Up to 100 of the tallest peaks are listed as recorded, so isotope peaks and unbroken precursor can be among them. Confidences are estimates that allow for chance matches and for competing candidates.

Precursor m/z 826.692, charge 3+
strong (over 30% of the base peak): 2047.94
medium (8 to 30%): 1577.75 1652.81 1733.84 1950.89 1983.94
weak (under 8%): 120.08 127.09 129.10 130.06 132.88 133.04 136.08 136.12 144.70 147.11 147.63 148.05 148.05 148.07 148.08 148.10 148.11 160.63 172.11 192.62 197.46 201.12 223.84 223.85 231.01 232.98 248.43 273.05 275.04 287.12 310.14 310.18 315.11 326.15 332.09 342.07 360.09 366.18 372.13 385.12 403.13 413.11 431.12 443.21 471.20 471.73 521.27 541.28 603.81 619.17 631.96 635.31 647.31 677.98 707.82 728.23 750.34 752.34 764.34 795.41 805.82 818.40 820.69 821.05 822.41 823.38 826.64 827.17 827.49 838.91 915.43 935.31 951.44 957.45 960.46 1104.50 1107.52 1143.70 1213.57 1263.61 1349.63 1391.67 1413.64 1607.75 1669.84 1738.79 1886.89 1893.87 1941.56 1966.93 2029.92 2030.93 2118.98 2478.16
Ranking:
* C(pyrocam)ESAPGC(cam)GVWQRPM(ox)IDNPNYK (70%)
* something else (30%)
Precursor neutral mass: 2477.054 Da
Peak annotations:
y1-H2O 129.10
Imm-C(cam) 133.04
Imm-Y 136.08
y1 147.11
b2 273.05
y2 310.18
internal PGC(cam) 315.11
internal NPN 326.15
a3 332.09
b3-H2O 342.07
b3 360.09
internal PGC(cam)G 372.13
a4 403.13
b4-H2O 413.11
b4 431.12
internal PGC(cam)GV 471.20
y4 521.27
y5 635.31
y6 750.34
prec-H2O^3 820.69
y13^2 838.91
y9 1107.52
y10 1263.61
y11 1391.67
y12 1577.75
y14-CH4SO 1669.84
y14 1733.84
y16-CH4SO 1886.89
y15 1893.87
y16 1950.89
y17-CH4SO 1983.94
y17-H2O 2029.92
y17-NH3 2030.93
y17 2047.94
y18 2118.98

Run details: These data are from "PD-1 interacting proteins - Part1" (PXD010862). Organism(s): Mus musculus. The sample: material: CD4+ effector T cells; extract: Strep-Tactin affinity purification of PD-1 complexes. Enzyme: trypsin. The experiment used Orbitrap Fusion Lumos as its mass spectrometer. Fragments with a clear isotope pattern were recalculated as singly charged ions.